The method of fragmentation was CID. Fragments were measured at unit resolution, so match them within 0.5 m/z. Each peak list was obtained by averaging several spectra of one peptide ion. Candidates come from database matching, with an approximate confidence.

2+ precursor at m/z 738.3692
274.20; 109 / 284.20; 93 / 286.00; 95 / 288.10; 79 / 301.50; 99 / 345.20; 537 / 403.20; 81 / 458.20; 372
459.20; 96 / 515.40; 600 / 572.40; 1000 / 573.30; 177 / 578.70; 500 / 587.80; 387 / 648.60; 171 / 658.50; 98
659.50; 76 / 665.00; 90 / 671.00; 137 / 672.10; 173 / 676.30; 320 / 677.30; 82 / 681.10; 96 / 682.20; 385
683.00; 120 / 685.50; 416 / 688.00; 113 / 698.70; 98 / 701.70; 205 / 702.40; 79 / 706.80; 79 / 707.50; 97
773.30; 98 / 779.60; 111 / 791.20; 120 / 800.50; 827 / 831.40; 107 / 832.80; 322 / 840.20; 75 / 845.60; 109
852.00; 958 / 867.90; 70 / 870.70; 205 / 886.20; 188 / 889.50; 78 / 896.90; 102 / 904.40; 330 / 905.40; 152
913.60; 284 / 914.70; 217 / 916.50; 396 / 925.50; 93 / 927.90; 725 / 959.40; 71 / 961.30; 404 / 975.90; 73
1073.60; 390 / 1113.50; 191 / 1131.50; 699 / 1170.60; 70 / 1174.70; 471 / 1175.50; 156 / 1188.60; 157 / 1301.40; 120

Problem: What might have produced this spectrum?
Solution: DWTC[Carbamidomethyl]LDLGGIGLR
How sure: 0.99

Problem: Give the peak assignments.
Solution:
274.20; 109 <a2> / 284.20; 93 <b2-H2O> / 286.00; 95 <?> / 288.10; 79 <y2> / 301.50; 99 <?> / 345.20; 537 <y3> / 403.20; 81 <b3> / 458.20; 372 <y4>
459.20; 96 <y4+i> / 515.40; 600 <y5> / 572.40; 1000 <y6> / 573.30; 177 <y6+i> / 578.70; 500 <?> / 587.80; 387 <y11²⁺> / 648.60; 171 <?> / 658.50; 98 <?>
659.50; 76 <?> / 665.00; 90 <?> / 671.00; 137 <?> / 672.10; 173 <?> / 676.30; 320 <b5> / 677.30; 82 <b5+i> / 681.10; 96 <y12²⁺> / 682.20; 385 <?>
683.00; 120 <?> / 685.50; 416 <y7> / 688.00; 113 <?> / 698.70; 98 <?> / 701.70; 205 <?> / 702.40; 79 <?> / 706.80; 79 <?> / 707.50; 97 <?>
773.30; 98 <b6-H2O> / 779.60; 111 <?> / 791.20; 120 <b6> / 800.50; 827 <y8> / 831.40; 107 <?> / 832.80; 322 <?> / 840.20; 75 <?> / 845.60; 109 <?>
852.00; 958 <?> / 867.90; 70 <?> / 870.70; 205 <?> / 886.20; 188 <?> / 889.50; 78 <?> / 896.90; 102 <?> / 904.40; 330 <b7> / 905.40; 152 <b7+i>
913.60; 284 <y9> / 914.70; 217 <?> / 916.50; 396 <?> / 925.50; 93 <?> / 927.90; 725 <?> / 959.40; 71 <?> / 961.30; 404 <b8> / 975.90; 73 <?>
1073.60; 390 <y10> / 1113.50; 191 <b10-H2O> / 1131.50; 699 <b10> / 1170.60; 70 <b11-H2O> / 1174.70; 471 <y11> / 1175.50; 156 <y11+i> / 1188.60; 157 <b11> / 1301.40; 120 <?>

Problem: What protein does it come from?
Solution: CCR4-Not complex 3'-5'-exoribonuclease subunit Ccr4 (ccr4, O74874), residues 159 to 171.